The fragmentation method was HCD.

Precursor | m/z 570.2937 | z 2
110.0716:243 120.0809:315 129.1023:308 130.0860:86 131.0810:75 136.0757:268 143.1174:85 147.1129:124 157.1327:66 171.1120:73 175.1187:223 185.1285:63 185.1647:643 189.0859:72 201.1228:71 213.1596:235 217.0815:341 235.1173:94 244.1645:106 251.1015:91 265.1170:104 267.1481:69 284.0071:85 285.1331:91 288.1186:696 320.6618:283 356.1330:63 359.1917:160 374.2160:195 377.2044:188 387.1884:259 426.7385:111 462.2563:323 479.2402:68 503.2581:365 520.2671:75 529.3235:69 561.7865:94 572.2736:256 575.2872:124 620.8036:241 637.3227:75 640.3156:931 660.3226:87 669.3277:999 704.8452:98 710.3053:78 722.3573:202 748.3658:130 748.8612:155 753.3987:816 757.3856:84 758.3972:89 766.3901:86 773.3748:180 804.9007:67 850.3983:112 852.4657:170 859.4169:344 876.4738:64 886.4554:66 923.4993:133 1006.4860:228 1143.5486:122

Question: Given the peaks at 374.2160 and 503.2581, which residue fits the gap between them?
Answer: Gap: 129.0421 | Match: glutamate (E) | Residue mass: 129.0426

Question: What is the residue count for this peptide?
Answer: 10 residues in total.

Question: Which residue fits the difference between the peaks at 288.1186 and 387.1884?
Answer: The gap equals 99.0698 and corresponds to valine (V), which has a residue mass of 99.0684.

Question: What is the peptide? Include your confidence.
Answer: TDAVLHEAQR (prob. 0.99)

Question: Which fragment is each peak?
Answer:
m/z 110.0716: immonium H
m/z 143.1174: internal-AV-CO
m/z 171.1120: internal-AV
m/z 175.1187: y1+
m/z 185.1647: internal-VL-CO
m/z 189.0859: a2+
m/z 213.1596: internal-VL
m/z 217.0815: b2+
m/z 288.1186: b3+
m/z 320.6618: y5++
m/z 359.1917: a4+
m/z 374.2160: y3+
m/z 377.2044: y6++
m/z 387.1884: b4+
m/z 426.7385: y7++
m/z 462.2563: y8++
m/z 503.2581: y4+
m/z 561.7865: p-NH3++
m/z 637.3227: b6+
m/z 640.3156: y5+
m/z 748.3658: b7-H2O+
m/z 753.3987: y6+
m/z 852.4657: y7+
m/z 923.4993: y8+

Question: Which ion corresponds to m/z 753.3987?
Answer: Identity of m/z 753.3987: y6+ - the last 6 residues (LHEAQR), charge 1+.